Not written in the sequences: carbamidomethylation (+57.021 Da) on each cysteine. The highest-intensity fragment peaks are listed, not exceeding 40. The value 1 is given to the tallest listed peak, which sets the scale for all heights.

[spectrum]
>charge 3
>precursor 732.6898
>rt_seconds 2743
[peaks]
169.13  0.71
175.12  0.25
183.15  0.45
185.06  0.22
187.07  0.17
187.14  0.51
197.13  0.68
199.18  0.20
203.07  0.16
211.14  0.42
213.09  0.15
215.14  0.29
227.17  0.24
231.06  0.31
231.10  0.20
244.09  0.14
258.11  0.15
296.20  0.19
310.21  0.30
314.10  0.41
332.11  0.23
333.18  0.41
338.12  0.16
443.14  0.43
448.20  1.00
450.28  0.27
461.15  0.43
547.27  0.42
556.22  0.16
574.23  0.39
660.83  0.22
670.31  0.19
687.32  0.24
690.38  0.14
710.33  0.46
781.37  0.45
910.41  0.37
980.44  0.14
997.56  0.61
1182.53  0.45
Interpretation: DDTEILLTIGSQEAYVN[Deamidated]GEK [firm, 99%]
Modifications: deamidation on N17; Calculated mass: 2195.0481 Da; Precursor mass error: -0.3 ppm; Explained intensity: 67%; Cleavages seen: 12 of 19; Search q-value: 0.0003; Protein match: Copper amine oxidase-like domain-containing protein (Cthe_1912, A3DGQ2); Taxon: Acetivibrio thermocellus; Residues whose order the peaks leave open: L7-I9, G10-Q12, G18-K20
Matched peaks:
- 187.07: internal-GE
- 187.14: internal-LT-CO
- 197.13: internal-LT-H2O
- 199.18: internal-IL-CO
- 203.07: a2
- 213.09: internal-TE-H2O
- 215.14: internal-LT
- 227.17: internal-IL
- 231.06: b2
- 231.10: internal-TE
- 258.11: internal-QE
- 314.10: b3-H2O
- 332.11: b3
- 333.18: y3
- 443.14: b4-H2O
- 448.20: y4
- 461.15: b4
- 547.27: y5
- 556.22: b5-H2O
- 574.23: b5
- 687.32: b6
- 710.33: y6
- 781.37: y7
- 910.41: y8
- 1182.53: y11

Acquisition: Sample details: organism: SEM1b microbial consortium (Ruminiclostridium thermocellum, Coprothermobacter proteolyticus, Methanothermobacter thermautotrophicus and others); material: cells from culture; medium: spruce cellulose medium; time: 18 h. Proteolysis was carried out with trypsin. MS/MS on Q Exactive, fragmentation by HCD.